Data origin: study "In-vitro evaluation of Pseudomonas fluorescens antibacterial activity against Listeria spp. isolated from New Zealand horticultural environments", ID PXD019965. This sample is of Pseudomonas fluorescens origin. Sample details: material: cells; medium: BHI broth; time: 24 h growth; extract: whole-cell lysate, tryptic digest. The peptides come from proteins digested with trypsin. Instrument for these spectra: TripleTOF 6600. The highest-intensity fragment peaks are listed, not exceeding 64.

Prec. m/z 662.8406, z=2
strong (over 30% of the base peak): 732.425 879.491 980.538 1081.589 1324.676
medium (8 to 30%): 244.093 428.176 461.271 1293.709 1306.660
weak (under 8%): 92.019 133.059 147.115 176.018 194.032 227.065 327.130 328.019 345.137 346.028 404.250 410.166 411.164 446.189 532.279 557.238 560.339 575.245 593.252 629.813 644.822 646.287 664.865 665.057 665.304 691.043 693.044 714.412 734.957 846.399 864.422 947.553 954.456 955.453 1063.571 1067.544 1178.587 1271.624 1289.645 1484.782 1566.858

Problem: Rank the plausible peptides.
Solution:
1. DQTTFATVGTGVK	firm, 99%

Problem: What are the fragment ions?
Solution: 147.12: y1, 404.25: y4, 461.27: y5, 560.34: y6, 732.43: y8, 879.49: y9, 980.54: y10, 1081.59: y11, 244.09: b2, 345.14: b3, 446.19: b4, 593.25: b5, 864.42: b8, 714.41: y8-H2O, 1063.57: y11-H2O, 227.07: b2-NH3, 327.13: b3-H2O, 428.18: b4-H2O, 575.25: b5-H2O, 646.29: b6-H2O, 846.40: b8-H2O, 1324.68: precursor

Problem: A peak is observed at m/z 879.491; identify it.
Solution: The peak at m/z 879.491 is assigned to y9, which represents the last 9 residues (FATVGTGVK), charge 1+.

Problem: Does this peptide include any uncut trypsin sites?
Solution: No, none.